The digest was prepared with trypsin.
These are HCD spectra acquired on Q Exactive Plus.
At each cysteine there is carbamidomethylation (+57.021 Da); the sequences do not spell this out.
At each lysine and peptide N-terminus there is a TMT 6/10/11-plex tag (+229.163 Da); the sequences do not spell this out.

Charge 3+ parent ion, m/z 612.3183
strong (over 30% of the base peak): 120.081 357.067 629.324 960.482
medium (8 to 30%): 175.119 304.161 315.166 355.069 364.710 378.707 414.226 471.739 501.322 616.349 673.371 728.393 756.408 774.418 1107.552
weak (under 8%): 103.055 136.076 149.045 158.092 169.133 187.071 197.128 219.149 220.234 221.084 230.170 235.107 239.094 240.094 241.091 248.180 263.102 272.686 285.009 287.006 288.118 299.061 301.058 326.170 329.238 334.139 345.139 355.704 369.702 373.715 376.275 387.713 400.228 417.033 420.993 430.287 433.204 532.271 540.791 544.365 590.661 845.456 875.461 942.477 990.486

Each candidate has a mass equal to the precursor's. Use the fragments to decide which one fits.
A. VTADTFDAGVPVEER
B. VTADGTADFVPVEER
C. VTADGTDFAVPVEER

It is B, VTADGTADFVPVEER.

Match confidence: 99%
Assigned peaks: 120.081 (immonium F), 158.092 (y1-NH3), 169.133 (internal VP-CO), 175.119 (y1), 187.071 (internal AD), 197.128 (internal VP), 230.170 (cleaved tag), 235.107 (internal DF-CO), 263.102 (internal DF), 288.118 (internal TAD), 304.161 (y2), 315.166 (y5^2), 326.170 (internal PVE), 329.238 (b1), 334.139 (internal ADF), 345.139 (internal TADG), 430.287 (b2), 433.204 (y3), 501.322 (b3), 532.271 (y4), 616.349 (b4), 629.324 (y5), 673.371 (b5), 728.393 (y6), 756.408 (b6-H2O), 774.418 (b6), 845.456 (b7), 875.461 (y7), 942.477 (b8-H2O), 960.482 (b8), 990.486 (y8), 1107.552 (b9)